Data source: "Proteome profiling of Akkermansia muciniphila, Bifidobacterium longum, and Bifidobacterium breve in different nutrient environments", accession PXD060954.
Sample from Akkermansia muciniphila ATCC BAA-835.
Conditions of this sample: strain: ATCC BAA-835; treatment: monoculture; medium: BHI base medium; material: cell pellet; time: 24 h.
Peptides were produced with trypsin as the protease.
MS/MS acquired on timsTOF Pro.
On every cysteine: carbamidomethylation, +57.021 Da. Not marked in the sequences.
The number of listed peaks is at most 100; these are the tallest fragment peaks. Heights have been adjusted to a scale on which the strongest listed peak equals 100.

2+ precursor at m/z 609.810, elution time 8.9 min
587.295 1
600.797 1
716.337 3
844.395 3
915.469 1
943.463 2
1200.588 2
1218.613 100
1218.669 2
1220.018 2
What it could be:
1. RAEVMEQVEK	highly likely
Modified residues: none | Matched intensity: 95% | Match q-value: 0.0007 | Protein: 4-hydroxy-3-methylbut-2-enyl diphosphate reductase (ispH, B2UM22) | Organism: Akkermansia muciniphila | Measured neutral mass: 1217.605 Da | Order taken from the database: R1-M5, E9-K10
Fragment matches: b5 (587.30), b6 (716.34), b7 (844.40), b8 (943.46), a8 (915.47), precursor-H2O++ (600.80), precursor (1218.61)